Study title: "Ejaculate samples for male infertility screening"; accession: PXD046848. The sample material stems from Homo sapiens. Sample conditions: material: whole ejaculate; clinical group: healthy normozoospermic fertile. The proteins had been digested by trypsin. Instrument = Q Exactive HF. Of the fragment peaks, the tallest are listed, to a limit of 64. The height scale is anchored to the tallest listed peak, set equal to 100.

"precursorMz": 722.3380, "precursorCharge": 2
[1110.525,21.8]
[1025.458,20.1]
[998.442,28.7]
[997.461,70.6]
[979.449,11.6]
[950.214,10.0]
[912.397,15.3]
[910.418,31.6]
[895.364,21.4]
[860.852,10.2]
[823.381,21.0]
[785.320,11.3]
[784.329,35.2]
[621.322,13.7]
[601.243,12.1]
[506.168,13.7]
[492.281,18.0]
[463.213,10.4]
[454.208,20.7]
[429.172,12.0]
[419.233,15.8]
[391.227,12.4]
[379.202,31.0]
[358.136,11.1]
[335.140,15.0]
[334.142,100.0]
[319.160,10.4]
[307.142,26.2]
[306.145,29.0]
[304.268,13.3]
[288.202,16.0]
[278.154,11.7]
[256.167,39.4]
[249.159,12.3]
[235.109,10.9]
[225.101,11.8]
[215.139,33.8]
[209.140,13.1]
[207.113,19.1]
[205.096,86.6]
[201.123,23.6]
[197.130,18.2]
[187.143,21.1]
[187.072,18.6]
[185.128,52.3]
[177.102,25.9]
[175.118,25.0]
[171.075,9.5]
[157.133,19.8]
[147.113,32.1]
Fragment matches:
y1 +K: 147.113
y2 +M: 278.154
y3 +T: 379.202
y4 +I: 492.281
y5 +E: 621.322
y7 +SD: 823.381
y8 +S: 910.418
y9 +S: 997.461
y10 +I: 1110.525
b2 +FG: 205.096
b3 +E: 334.142
y9-H2O: 979.449
a2: 177.102
a3: 306.145
int GE: 187.072
int IT-CO: 187.143
int IT-H2O: 197.130
int IS: 201.123
int IT: 215.139
Candidates, best first:
1. FGEISSSDEITMK (99%)
Mods: none; Monoisotopic mass: 1442.6599 Da; Precursor mass error: +1.1 ppm; Matched intensity: 53%; Bond coverage: 10 of 12; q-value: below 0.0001; Precursor neutral mass: 1442.661 Da; Residues the ladder does not order: F1-G2, S7-D8